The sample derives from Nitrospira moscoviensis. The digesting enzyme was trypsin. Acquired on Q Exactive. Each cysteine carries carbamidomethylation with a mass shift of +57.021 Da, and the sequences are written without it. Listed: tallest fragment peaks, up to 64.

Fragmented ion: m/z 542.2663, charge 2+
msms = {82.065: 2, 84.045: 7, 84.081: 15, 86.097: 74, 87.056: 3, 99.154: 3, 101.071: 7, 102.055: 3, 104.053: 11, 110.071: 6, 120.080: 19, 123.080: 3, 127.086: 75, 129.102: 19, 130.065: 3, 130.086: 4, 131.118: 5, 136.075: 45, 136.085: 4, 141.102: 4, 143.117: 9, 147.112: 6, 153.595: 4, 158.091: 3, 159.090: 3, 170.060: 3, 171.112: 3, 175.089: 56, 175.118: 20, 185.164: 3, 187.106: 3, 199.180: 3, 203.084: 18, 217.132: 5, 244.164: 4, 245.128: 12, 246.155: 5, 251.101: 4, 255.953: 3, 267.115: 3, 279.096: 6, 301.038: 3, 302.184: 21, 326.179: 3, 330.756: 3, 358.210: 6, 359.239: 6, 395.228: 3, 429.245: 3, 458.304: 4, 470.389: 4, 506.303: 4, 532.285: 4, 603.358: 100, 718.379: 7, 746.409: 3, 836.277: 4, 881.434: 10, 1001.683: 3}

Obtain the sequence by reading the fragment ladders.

Neutral precursor mass: 1082.518 Da, from m/z 542.2663 at charge 2+.

y-ion ladder, read starting at the C-terminus, from H2O plus a proton (19.018):
y1 175.118: +156.100 = R
y2 246.155: +71.037 = A
y3 359.239: +113.084 = L/I
y4 506.303: +147.064 = F
y5 603.358: +97.055 = P
y6 718.379: +115.021 = D
How far from the last y ion to MH+? 365.15 = residues left unassigned

From these steps alone: [365.15]DPFLAR. L is written for L/I.

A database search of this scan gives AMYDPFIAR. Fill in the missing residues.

365.15: AMY, 365.141 by calculation
Its calculated mass is 1082.522 Da, and the precursor gives 1082.518.

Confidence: very strong
Labelled peaks: immonium L/I (86.10), immonium M (104.05), immonium F (120.08), immonium Y (136.08), y1-NH3 (158.09), a2 (175.09), y1 (175.12), b2 (203.08), internal PF-CO (217.13), internal PF (245.13), y2 (246.16), internal YD-CO (251.10), internal YD (279.10), y5 2+ (302.18), internal PFI (358.21), y3 (359.24), internal PFIA (429.25), y4 (506.30), y5 (603.36), y6 (718.38)